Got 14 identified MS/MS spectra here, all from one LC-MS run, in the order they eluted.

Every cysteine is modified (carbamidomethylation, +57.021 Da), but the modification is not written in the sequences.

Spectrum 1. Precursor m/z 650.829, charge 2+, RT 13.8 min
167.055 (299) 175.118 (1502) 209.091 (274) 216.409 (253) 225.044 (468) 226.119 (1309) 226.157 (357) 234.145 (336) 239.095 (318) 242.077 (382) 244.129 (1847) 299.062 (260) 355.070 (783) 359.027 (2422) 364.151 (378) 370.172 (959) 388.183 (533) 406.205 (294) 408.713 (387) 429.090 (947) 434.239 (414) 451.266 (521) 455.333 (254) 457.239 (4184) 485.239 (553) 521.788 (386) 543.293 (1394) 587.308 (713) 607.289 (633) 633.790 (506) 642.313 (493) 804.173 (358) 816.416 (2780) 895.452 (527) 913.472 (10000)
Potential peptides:
1) GSDKPPAELGSSR	0.90
Molecular formula: C53H89N17O21
Bond coverage: 4 of 12
Residues whose order the peaks leave open: G1-K4, P6-L9, G10-S12
Assigned peaks: y(1) at 175.118 | y(4) at 406.205 | y(8) at 816.416 | y(8)^2+ at 408.713 | y(9) at 913.472 | y(9)^2+ at 457.239 | b(4) at 388.183 | b(5) at 485.239 | b(9) at 895.452 | b(3)-H2O at 242.077 | b(4)-H2O at 370.172 | p-NH3^2+ at 642.313 | KP internal at 226.157 | DK internal at 244.129

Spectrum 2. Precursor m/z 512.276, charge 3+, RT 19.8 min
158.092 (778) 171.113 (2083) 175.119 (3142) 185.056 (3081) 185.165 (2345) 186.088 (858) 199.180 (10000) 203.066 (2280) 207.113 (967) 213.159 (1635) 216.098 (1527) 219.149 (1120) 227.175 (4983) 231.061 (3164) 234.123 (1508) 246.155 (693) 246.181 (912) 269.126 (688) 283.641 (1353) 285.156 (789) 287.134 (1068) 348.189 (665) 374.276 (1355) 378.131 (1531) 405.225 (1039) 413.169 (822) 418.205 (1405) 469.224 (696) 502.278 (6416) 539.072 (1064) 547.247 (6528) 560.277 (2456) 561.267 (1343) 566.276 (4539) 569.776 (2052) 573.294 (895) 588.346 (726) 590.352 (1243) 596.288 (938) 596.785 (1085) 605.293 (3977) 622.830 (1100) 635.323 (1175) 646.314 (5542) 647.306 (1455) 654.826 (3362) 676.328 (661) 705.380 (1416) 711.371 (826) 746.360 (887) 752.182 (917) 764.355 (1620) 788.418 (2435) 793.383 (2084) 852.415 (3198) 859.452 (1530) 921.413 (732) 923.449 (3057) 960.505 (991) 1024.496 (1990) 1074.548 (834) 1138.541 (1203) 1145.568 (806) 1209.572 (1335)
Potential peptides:
1) ILVANTAM(+15.99)DTDKVK	0.99
Molecular formula: C65H115N17O23S
Bond coverage: 11 of 13
Residues whose order the peaks leave open: T10-D11, V13-K14
Assigned peaks: y(2) at 246.181 | y(3) at 374.276 | y(5) at 590.352 | y(6) at 705.380 | y(7) at 852.415 | y(8) at 923.449 | y(9) at 1024.496 | y(10) at 1138.541 | y(10)^2+ at 569.776 | y(11) at 1209.572 | y(11)^2+ at 605.293 | y(12)^2+ at 654.826 | y(13)^2+ at 711.371 | b(2) at 227.175 | y(7)-CH4SO at 788.418 | y(8)-CH4SO at 859.452 | y(9)-CH4SO at 960.505 | y(10)-CH4SO at 1074.548 | y(10)-NH3^2+ at 561.267 | y(11)-CH4SO^2+ at 573.294 | y(11)-H2O^2+ at 596.288 | y(11)-NH3^2+ at 596.785 | y(12)-CH4SO^2+ at 622.830 | y(12)-NH3^2+ at 646.314 | a(2) at 199.180 | AN-CO internal at 158.092 | VA internal at 171.113 | LV-CO internal at 185.165 | AN internal at 186.088 | LV internal at 213.159 | NT internal at 216.098 | ANT-H2O internal at 269.126 | VAN internal at 285.156 | ANT internal at 287.134
Looks chimeric with: DDFVEQDR, 2+, precursor 512.22. Ions: y(1) at 175.119 | b(2) at 231.061 | b(3) at 378.131 | y(3) at 418.205 | y(4) at 547.247 | y(6) at 793.383

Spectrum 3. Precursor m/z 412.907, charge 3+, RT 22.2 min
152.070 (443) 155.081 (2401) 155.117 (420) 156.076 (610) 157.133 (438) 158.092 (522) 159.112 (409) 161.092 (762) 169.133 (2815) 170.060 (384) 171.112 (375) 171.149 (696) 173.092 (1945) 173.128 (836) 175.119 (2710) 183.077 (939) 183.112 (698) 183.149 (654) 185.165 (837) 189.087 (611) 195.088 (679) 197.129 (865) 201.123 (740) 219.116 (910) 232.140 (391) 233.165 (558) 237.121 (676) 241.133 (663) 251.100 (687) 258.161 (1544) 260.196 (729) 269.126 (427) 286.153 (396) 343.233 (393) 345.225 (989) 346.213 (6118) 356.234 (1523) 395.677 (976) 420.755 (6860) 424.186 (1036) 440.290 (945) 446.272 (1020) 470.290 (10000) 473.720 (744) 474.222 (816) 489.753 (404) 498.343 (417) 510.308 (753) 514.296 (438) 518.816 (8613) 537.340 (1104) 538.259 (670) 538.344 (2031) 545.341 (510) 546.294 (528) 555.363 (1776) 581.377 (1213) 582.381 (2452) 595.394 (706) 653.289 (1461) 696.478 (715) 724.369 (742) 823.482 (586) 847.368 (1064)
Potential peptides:
1) EAPVERPILGR	0.99
Molecular formula: C54H93N17O16
Bond coverage: 8 of 10
Residues whose order the peaks leave open: E1-A2, P7-I8
Assigned peaks: y(1) at 175.119 | y(2) at 232.140 | y(3) at 345.225 | y(5) at 555.363 | y(6)^2+ at 356.234 | y(7)^2+ at 420.755 | y(8)^2+ at 470.290 | y(9)^2+ at 518.816 | y(9)^3+ at 346.213 | y(1)-NH3 at 158.092 | y(7)-NH3 at 823.482 | y(9)-NH3^2+ at 510.308 | b(2)-H2O at 183.077 | a(2) at 173.092 | PV-CO internal at 169.133 | LG internal at 171.112 | PV internal at 197.129 | ER internal at 286.153

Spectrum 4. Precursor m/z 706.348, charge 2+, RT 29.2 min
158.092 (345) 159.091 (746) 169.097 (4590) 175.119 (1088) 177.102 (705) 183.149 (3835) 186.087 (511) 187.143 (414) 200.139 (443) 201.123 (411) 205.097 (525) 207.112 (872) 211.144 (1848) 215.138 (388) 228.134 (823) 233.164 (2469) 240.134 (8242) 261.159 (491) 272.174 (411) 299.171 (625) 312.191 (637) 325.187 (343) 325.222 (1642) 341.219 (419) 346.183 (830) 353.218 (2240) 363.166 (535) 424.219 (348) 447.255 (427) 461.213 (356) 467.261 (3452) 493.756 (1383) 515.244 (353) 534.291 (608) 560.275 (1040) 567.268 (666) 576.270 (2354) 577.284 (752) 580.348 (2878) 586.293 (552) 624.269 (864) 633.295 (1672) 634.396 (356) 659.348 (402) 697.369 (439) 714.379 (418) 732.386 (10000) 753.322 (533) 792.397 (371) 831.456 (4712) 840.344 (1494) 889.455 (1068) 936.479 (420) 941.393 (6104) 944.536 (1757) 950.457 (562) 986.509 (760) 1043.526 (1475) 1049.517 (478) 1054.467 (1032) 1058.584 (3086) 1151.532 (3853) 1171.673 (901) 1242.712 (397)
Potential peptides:
1) FIPITSEYDGNR	0.99
Molecular formula: C63H94N16O21
Bond coverage: 9 of 11
Residues whose order the peaks leave open: F1-I2, G10-N11
Assigned peaks: y(1) at 175.119 | y(3) at 346.183 | y(4) at 461.213 | y(5) at 624.269 | y(6) at 753.322 | y(7) at 840.344 | y(8) at 941.393 | y(9) at 1054.467 | y(10) at 1151.532 | y(10)^2+ at 576.270 | b(2) at 261.159 | y(1)-NH3 at 158.092 | y(10)-H2O^2+ at 567.268 | a(2) at 233.164 | PIT internal at 312.191

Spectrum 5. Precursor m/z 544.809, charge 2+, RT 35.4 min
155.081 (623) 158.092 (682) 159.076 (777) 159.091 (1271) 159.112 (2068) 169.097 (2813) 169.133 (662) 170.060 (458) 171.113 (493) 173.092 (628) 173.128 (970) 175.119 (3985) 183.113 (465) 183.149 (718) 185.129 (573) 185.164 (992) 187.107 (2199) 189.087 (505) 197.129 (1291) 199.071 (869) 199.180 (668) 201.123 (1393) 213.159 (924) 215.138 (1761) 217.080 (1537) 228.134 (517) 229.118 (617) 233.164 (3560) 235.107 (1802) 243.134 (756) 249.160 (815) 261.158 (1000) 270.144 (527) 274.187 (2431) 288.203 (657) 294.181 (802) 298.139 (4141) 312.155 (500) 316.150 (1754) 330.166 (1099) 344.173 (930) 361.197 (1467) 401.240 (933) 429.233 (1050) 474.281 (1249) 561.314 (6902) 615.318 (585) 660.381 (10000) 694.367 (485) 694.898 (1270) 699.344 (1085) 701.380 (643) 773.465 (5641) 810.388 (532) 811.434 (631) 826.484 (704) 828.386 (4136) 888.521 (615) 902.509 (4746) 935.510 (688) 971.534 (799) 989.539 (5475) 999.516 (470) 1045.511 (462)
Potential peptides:
1) VSEIVSIWR	0.99
Molecular formula: C50H81N13O14
Bond coverage: 8 of 8
Residues whose order the peaks leave open: none
Assigned peaks: y(1) at 175.119 | y(2) at 361.197 | y(3) at 474.281 | y(4) at 561.314 | y(5) at 660.381 | y(6) at 773.465 | y(7) at 902.509 | y(8) at 989.539 | b(2) at 187.107 | b(3) at 316.150 | b(4) at 429.233 | y(1)-NH3 at 158.092 | y(2)-NH3 at 344.173 | y(8)-H2O at 971.534 | b(2)-H2O at 169.097 | b(3)-H2O at 298.139 | a(2) at 159.112 | a(4) at 401.240 | SI-CO internal at 173.128 | SI-H2O internal at 183.113 | IV-CO internal at 185.164 | SE-CO internal at 189.087 | SE-H2O internal at 199.071 | SI internal at 201.123 | IV internal at 213.159 | EI-CO internal at 215.138 | SE internal at 217.080 | EI internal at 243.134 | SEI-H2O internal at 312.155 | SEI internal at 330.166 | imm(W) at 159.091

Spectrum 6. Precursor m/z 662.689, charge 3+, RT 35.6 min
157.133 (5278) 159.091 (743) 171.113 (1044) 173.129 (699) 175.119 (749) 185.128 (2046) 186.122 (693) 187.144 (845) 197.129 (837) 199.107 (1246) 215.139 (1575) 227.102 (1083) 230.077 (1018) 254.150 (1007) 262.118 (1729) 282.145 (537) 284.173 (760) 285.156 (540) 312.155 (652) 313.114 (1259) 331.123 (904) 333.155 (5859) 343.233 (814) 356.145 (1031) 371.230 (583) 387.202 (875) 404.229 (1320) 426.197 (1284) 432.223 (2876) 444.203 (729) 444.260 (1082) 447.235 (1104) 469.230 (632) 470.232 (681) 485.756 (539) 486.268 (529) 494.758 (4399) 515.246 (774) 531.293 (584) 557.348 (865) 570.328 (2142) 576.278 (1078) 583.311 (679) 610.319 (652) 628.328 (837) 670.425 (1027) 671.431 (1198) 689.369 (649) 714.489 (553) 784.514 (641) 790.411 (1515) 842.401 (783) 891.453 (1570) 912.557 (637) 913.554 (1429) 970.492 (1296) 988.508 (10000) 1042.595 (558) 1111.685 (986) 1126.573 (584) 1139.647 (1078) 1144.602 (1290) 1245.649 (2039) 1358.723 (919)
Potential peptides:
1) ALNDTIITGVPTTIEYHK	0.99
Molecular formula: C89H144N22O29
Bond coverage: 12 of 17
Residues whose order the peaks leave open: A1-L2, N3-T5, G9-V10, H17-K18
Assigned peaks: y(2) at 284.173 | y(3) at 447.235 | y(4) at 576.278 | y(5) at 689.369 | y(6) at 790.411 | y(7) at 891.453 | y(8) at 988.508 | y(8)^2+ at 494.758 | y(10) at 1144.602 | y(11) at 1245.649 | y(12) at 1358.723 | b(2) at 185.128 | b(5) at 515.246 | b(6) at 628.328 | y(8)-H2O at 970.492 | y(8)-H2O^2+ at 485.756 | b(3)-NH3 at 282.145 | b(6)-H2O at 610.319 | a(2) at 157.133 | PT-CO internal at 171.113 | TI-CO internal at 187.144 | VP internal at 197.129 | PT internal at 199.107 | TI internal at 215.139 | ND internal at 230.077 | GVP internal at 254.150 | NDT-H2O internal at 313.114 | NDT internal at 331.123 | ITGV internal at 371.230

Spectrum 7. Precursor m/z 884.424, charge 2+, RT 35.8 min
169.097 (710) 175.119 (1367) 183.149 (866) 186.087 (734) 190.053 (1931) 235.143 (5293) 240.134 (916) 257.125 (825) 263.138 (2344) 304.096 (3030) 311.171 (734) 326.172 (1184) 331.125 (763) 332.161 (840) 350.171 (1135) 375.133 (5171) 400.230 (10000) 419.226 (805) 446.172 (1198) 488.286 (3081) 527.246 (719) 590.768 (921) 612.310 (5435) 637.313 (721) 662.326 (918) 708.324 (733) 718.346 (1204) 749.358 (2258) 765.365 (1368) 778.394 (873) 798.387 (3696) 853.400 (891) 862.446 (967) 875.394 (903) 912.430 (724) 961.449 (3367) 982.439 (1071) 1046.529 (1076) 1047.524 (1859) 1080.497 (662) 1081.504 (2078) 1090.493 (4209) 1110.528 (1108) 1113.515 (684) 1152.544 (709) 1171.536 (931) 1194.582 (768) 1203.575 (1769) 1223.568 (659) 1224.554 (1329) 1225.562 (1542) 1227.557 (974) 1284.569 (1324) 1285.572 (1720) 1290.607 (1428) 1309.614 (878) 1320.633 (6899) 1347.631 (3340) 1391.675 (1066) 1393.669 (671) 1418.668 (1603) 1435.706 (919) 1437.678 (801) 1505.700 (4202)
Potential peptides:
1) YVSAGSIEYWPDPQR	0.99
Molecular formula: C81H114N20O25
Bond coverage: 11 of 14
Residues whose order the peaks leave open: Y1-V2, P11-D12, P13-Q14
Assigned peaks: y(1) at 175.119 | y(3) at 400.230 | y(5) at 612.310 | y(6) at 798.387 | y(7) at 961.449 | y(8) at 1090.493 | y(9) at 1203.575 | y(10) at 1290.607 | y(11) at 1347.631 | y(12) at 1418.668 | y(13) at 1505.700 | b(2) at 263.138 | b(3) at 350.171 | b(3)-H2O at 332.161 | a(2) at 235.143

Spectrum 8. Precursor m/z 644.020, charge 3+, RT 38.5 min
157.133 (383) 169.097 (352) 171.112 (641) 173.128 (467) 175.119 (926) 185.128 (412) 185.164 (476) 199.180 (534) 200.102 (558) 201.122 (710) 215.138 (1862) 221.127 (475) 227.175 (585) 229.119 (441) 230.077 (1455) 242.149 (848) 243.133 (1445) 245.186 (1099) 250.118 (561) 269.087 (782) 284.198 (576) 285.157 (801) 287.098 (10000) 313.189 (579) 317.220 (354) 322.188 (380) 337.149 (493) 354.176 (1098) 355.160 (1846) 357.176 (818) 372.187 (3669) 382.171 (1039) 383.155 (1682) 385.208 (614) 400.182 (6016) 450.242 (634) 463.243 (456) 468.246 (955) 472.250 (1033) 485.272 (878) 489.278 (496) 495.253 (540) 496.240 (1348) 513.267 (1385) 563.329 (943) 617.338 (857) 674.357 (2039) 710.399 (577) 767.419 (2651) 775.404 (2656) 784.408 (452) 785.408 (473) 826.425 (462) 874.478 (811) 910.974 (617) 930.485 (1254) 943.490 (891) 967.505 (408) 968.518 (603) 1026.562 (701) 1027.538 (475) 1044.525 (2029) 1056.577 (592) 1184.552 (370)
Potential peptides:
1) M(+15.99)ELKPGLSALVTGGASGIGR	0.90
Molecular formula: C82H144N24O27S
Bond coverage: 7 of 19
Protein match: Uncharacterized protein LOC107832409 isoform X1 (LOC107832409, A0AC58TA63)
Residues whose order the peaks leave open: M1-A9, G14-A15, S16-G19
Assigned peaks: y(1) at 175.119 | y(5) at 489.278 | y(7) at 617.338 | y(8) at 674.357 | y(9) at 775.404 | y(10) at 874.478 | b(9) at 943.490 | b(9)^2+ at 472.250 | b(10) at 1056.577 | b(7)-H2O at 767.419 | b(9)-H2O^2+ at 463.243 | b(17)-H2O^2+ at 784.408 | ALV internal at 284.198
Looks chimeric with: LENYGFIQFR, 2+, precursor 643.83. Ions: b(2) at 243.133 | y(2) at 322.188 | b(3) at 357.176 | y(3) at 450.242 | y(4) at 563.329 | y(5) at 710.399 | y(7) at 930.485 | y(8) at 1044.525

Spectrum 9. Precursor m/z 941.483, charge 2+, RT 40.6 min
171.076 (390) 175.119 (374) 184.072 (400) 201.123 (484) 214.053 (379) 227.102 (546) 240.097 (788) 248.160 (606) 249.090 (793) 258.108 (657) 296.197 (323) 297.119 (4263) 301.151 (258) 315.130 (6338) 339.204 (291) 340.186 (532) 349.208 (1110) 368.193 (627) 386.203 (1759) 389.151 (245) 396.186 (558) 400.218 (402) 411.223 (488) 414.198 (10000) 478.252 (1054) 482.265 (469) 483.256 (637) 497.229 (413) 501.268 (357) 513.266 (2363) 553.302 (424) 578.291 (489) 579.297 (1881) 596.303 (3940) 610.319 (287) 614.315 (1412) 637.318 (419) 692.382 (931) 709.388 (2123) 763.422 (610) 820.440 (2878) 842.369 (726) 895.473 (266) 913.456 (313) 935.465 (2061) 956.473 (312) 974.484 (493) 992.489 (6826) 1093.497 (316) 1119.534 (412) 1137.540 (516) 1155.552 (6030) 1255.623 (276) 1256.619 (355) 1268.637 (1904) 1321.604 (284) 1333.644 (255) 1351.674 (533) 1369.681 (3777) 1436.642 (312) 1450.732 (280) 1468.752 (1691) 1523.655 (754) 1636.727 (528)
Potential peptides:
1) GALGTLNSCLNNELHLR	0.90
Molecular formula: C78H132N26O26S
Bond coverage: 4 of 16
Residues whose order the peaks leave open: G1-T5, L6-N7, S8-L10, N11-L16
Assigned peaks: y(1) at 175.119 | y(7) at 895.473 | y(10) at 1255.623 | b(5) at 400.218 | y(6)-H2O at 763.422 | b(7)-NH3 at 610.319 | y(10) isotope at 1256.619

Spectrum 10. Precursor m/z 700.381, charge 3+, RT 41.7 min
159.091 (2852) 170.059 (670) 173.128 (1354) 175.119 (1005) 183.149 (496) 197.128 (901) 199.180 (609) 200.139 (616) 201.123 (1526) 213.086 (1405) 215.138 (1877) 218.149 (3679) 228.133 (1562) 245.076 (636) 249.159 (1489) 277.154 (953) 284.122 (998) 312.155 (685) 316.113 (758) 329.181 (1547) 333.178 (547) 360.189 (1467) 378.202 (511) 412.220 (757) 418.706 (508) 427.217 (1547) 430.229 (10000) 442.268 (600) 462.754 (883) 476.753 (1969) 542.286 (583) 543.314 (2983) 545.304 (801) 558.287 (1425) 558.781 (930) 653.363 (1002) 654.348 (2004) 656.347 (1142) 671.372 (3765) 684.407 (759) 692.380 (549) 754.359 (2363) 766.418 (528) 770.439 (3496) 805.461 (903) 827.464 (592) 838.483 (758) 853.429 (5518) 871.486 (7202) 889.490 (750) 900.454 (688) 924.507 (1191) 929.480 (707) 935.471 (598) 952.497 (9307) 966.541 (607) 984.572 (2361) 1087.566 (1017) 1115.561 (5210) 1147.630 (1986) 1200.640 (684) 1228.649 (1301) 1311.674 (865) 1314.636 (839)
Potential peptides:
1) WAQRPDVVYLTVQLPDAK	0.99
Molecular formula: C97H151N25O27
Bond coverage: 12 of 17
Residues whose order the peaks leave open: W1-R4, P5-D6, A17-K18
Assigned peaks: y(2) at 218.149 | y(3) at 333.178 | y(4) at 430.229 | y(5) at 543.314 | y(6) at 671.372 | y(7) at 770.439 | y(8) at 871.486 | y(9) at 984.572 | y(10) at 1147.630 | b(4) at 542.286 | b(6) at 754.359 | b(7) at 853.429 | b(7)^2+ at 427.217 | b(8) at 952.497 | b(8)^2+ at 476.753 | b(9) at 1115.561 | b(9)^2+ at 558.287 | b(10) at 1228.649 | y(2)-H2O at 200.139 | y(2)-NH3 at 201.123 | y(4)-H2O at 412.220 | y(6)-H2O at 653.363 | y(6)-NH3 at 654.348 | b(7)-NH3^2+ at 418.706 | b(8)-NH3 at 935.471 | b(11)-H2O at 1311.674 | b(11)-H2O^2+ at 656.347 | a(8) at 924.507 | a(9) at 1087.566 | LT-H2O internal at 197.128 | PD internal at 213.086 | LT internal at 215.138 | VQ internal at 228.133 | YL-CO internal at 249.159 | YL internal at 277.154 | PDA internal at 284.122 | PDV internal at 312.155 | TVQ internal at 329.181 | YLT-H2O internal at 360.189 | YLT internal at 378.202 | LTVQ internal at 442.268 | imm(W) at 159.091

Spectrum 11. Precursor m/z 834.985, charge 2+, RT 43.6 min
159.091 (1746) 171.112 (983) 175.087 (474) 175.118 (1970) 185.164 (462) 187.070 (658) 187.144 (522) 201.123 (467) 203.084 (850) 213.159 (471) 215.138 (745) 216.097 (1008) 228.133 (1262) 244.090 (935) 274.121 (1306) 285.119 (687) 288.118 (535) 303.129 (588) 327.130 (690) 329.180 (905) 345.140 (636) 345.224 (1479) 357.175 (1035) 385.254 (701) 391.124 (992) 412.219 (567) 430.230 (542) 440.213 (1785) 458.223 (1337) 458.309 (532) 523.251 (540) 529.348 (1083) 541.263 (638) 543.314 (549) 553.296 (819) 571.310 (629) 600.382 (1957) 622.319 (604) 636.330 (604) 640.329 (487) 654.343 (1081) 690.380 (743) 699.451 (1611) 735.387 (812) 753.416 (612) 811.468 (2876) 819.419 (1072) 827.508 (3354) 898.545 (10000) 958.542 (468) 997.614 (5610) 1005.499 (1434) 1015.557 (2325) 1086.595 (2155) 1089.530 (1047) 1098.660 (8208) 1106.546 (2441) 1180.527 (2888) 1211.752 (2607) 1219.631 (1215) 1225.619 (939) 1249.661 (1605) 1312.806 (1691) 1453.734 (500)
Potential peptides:
1) LGGETLTVAQVAAIAVR	0.99
Molecular formula: C73H129N21O23
Bond coverage: 14 of 16
Protein match: Phenylalanine ammonia-lyase (LOC104218178, A0A1U7VY30)
Residues whose order the peaks leave open: L1-G2, A15-V16
Assigned peaks: y(1) at 175.118 | y(3) at 345.224 | y(4) at 458.309 | y(5) at 529.348 | y(6) at 600.382 | y(7) at 699.451 | y(8) at 827.508 | y(9) at 898.545 | y(10) at 997.614 | y(11) at 1098.660 | y(12) at 1211.752 | b(2) at 171.112 | b(3) at 228.133 | b(4) at 357.175 | b(5) at 458.223 | b(6) at 571.310 | b(5)-H2O at 440.213 | b(6)-H2O at 553.296 | b(7)-H2O at 654.343 | b(8)-H2O at 753.416 | a(4) at 329.180 | a(5) at 430.230 | a(6) at 543.314 | GE internal at 187.070 | TL-CO internal at 187.144 | TV internal at 201.123 | TL internal at 215.138 | GGE internal at 244.090 | GET internal at 288.118 | GGET internal at 345.140
Looks chimeric with: TNSFLTWESLESVR, 2+, precursor 834.92. Ions: b(2) at 216.097 | b(3) at 303.129 | y(6) at 690.380 | y(7) at 819.419 | y(8) at 1005.499 | y(9) at 1106.546 | y(10) at 1219.631 | y(12) at 1453.734

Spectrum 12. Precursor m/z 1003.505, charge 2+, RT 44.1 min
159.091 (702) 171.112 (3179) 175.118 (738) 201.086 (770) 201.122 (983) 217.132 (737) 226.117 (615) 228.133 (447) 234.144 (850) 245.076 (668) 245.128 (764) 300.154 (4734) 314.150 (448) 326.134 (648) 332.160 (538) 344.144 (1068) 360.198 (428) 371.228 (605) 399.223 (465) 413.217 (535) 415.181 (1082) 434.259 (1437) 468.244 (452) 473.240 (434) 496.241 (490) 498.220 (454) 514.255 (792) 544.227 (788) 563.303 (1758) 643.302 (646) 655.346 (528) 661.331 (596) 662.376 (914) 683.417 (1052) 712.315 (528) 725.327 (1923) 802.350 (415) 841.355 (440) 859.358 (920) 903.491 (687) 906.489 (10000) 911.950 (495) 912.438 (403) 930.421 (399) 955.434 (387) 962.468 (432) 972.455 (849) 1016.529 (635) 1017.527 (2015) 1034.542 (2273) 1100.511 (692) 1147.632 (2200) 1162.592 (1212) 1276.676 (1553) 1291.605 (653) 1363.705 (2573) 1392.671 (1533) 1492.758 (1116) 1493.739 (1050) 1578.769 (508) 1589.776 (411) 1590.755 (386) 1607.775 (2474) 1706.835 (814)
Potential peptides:
1) VAEVDESELQPFVESLSK	0.99
Molecular formula: C88H140N20O33
Bond coverage: 13 of 17
Protein match: Delta-1-pyrroline-5-carboxylate dehydrogenase 12A1, mitochondrial (LOC104221295, A0A1U7W7J9)
Residues whose order the peaks leave open: V1-A2, P11-F12, S15-L16, S17-K18
Assigned peaks: y(2) at 234.144 | y(4) at 434.259 | y(5) at 563.303 | y(6) at 662.376 | y(8) at 906.489 | y(9) at 1034.542 | y(10) at 1147.632 | y(11) at 1276.676 | y(12) at 1363.705 | y(13) at 1492.758 | y(14) at 1607.775 | y(15) at 1706.835 | b(2) at 171.112 | b(3) at 300.154 | b(4) at 399.223 | b(5) at 514.255 | b(8) at 859.358 | b(9) at 972.455 | b(10) at 1100.511 | y(9)-H2O at 1016.529 | y(9)-NH3 at 1017.527 | y(14)-H2O at 1589.776 | y(14)-NH3 at 1590.755 | b(5)-H2O at 496.241 | b(7)-H2O at 712.315 | b(8)-H2O at 841.355 | a(4) at 371.228 | AE internal at 201.086 | SL internal at 201.122 | PF-CO internal at 217.132 | QP internal at 226.117 | DE internal at 245.076 | PF internal at 245.128 | EVD-H2O internal at 326.134 | EVD internal at 344.144 | AEVD internal at 415.181 | ELQP internal at 468.244 | PFVE internal at 473.240

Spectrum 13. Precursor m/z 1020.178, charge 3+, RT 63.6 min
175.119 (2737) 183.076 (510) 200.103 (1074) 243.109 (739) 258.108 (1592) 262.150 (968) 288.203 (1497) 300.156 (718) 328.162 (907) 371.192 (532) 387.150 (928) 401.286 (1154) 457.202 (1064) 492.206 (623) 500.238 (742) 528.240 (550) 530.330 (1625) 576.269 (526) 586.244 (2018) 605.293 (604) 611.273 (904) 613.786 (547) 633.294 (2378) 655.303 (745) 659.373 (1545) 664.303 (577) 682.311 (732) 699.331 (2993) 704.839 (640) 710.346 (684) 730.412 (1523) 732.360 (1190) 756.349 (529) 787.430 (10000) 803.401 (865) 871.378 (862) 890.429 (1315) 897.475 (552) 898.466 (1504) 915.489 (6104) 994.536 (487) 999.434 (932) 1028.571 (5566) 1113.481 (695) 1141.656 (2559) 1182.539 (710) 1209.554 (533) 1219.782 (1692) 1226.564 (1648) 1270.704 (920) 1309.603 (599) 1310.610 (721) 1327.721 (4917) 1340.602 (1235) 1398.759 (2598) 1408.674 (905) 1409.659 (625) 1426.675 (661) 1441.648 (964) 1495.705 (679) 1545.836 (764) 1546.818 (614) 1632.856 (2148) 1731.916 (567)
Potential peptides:
1) AQQEEIGDGANLTVSFAGELLQGAEELIR	0.99
Molecular formula: C131H212N36O48
Bond coverage: 26 of 28
Residues whose order the peaks leave open: A1-Q2, G9-A10
Assigned peaks: y(1) at 175.119 | y(2) at 288.203 | y(3) at 401.286 | y(4) at 530.330 | y(5) at 659.373 | y(6) at 730.412 | y(7) at 787.430 | y(8) at 915.489 | y(9) at 1028.571 | y(10) at 1141.656 | y(11) at 1270.704 | y(12) at 1327.721 | y(13) at 1398.759 | y(14) at 1545.836 | y(15) at 1632.856 | y(16) at 1731.916 | b(2) at 200.103 | b(3) at 328.162 | b(4) at 457.202 | b(5) at 586.244 | b(6) at 699.331 | b(7) at 756.349 | b(8) at 871.378 | b(10) at 999.434 | b(11) at 1113.481 | b(12) at 1226.564 | b(14) at 1426.675 | y(8)-H2O at 897.475 | y(8)-NH3 at 898.466 | b(2)-NH3 at 183.076 | b(13)-H2O at 1309.603 | b(14)-H2O at 1408.674 | b(14)-NH3 at 1409.659 | b(15)-H2O at 1495.705 | GAN internal at 243.109 | QE internal at 258.108 | EIG internal at 300.156 | AGEL internal at 371.192 | QEE internal at 387.150 | QEEI internal at 500.238 | b(13)-H2O isotope at 1310.610

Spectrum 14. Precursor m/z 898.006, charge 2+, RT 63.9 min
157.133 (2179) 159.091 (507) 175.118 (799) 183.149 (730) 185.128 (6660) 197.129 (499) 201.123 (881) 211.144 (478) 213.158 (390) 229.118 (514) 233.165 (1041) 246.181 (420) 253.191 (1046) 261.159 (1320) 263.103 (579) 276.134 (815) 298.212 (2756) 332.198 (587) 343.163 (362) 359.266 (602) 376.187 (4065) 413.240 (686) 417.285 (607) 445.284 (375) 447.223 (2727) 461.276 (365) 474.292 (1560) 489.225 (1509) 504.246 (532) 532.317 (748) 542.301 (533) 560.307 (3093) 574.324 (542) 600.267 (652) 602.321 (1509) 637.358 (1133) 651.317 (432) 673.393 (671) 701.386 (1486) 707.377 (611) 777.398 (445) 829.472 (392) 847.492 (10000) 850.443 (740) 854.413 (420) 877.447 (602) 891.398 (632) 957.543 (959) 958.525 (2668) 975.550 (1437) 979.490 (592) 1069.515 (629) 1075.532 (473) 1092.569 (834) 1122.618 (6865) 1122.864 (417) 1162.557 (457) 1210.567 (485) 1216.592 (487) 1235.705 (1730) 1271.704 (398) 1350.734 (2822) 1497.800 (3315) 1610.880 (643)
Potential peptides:
1) IAIFDIFQPLYDLVK	0.99
Molecular formula: C89H135N17O22
Bond coverage: 11 of 14
Residues whose order the peaks leave open: I1-A2, P9-L10, V14-K15
Assigned peaks: y(2) at 246.181 | y(3) at 359.266 | y(4) at 474.292 | y(5) at 637.358 | y(7) at 847.492 | y(8) at 975.550 | y(9) at 1122.618 | y(10) at 1235.705 | y(11) at 1350.734 | y(12) at 1497.800 | y(13) at 1610.880 | b(2) at 185.128 | b(3) at 298.212 | b(4) at 445.284 | b(5) at 560.307 | b(6) at 673.393 | y(8)-H2O at 957.543 | y(8)-NH3 at 958.525 | b(5)-H2O at 542.301 | a(2) at 157.133 | a(4) at 417.285 | PL-CO internal at 183.149 | DI-CO internal at 201.123 | PL internal at 211.144 | LV internal at 213.158 | DI internal at 229.118 | IF-CO internal at 233.165 | IF internal at 261.159 | FD internal at 263.103 | FQ internal at 276.134 | AIF internal at 332.198 | IFD internal at 376.187 | AIFD internal at 447.223 | DIFQ internal at 504.246 | PLYDL internal at 602.321 | PLYDLV internal at 701.386

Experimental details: Species of origin: Nicotiana benthamiana. Agroinfiltrated leaves; biotin-labelled proteins enriched on streptavidin beads, or GFP-fusions immunoprecipitated with anti-GFP nanobody beads; on-bead or S-trap trypsin digestion; C18 nanoLC, Q Exactive Plus positive mode, top-10 DDA. Recorded for this sample: material: leaf; treatment: biotin labelling; time: 2 h; extract: streptavidin enrichment of biotinylated proteins. Protein digestion was performed with trypsin. Peptide fragmentation: HCD.